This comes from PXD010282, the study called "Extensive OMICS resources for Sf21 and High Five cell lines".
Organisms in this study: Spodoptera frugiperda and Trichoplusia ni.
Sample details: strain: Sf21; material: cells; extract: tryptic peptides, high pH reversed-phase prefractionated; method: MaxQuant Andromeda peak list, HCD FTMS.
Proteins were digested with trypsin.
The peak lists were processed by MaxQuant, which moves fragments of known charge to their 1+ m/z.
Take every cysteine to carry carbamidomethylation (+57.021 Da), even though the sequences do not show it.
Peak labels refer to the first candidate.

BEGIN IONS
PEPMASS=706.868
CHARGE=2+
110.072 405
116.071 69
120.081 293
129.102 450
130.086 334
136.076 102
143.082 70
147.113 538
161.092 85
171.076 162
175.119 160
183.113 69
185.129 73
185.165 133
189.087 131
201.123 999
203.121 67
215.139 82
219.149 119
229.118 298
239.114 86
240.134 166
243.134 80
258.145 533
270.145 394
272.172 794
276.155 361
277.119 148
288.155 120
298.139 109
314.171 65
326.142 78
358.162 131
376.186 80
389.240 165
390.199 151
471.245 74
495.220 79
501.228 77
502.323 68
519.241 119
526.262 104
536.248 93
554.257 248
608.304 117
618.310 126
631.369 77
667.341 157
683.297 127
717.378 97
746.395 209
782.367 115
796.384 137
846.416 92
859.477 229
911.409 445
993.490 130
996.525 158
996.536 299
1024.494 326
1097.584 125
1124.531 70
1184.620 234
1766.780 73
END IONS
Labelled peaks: 147.11 is y1+ | 276.16 is y2+ | 389.24 is y3+ | 502.32 is y4+ | 631.37 is y5+ | 746.40 is y6+ | 859.48 is y7+ | 996.54 is y8+ | 1097.58 is y9+ | 1184.62 is y10+ | 229.12 is b2+ | 554.26 is b5+ | 667.34 is b6+ | 782.37 is b7+ | 911.41 is b8+ | 1024.49 is b9+ | 129.10 is y1-H2O+ | 130.09 is y1-NH3+ | 258.15 is y2-H2O+ | 298.14 is b3-H2O+ | 536.25 is b5-H2O+ | 201.12 is a2+ | 288.16 is a3+ | 526.26 is a5+ | 161.09 is int(ST-CO) | 171.08 is int(ST-H2O) | 189.09 is int(ST) | 215.14 is int(EI-CO) | 239.11 is int(TH) | 243.13 is int(EI) | 358.16 is int(IDE) | 471.25 is int(IDEI) | 495.22 is int(HIDE) | 110.07 is imm H
Candidate: DISTHIDEIIEK
Estimated probability: 0.99
Calculated mass: 1411.7195 Da; Cleavages seen: 10 of 11; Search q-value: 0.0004; Precursor neutral mass: 1411.721 Da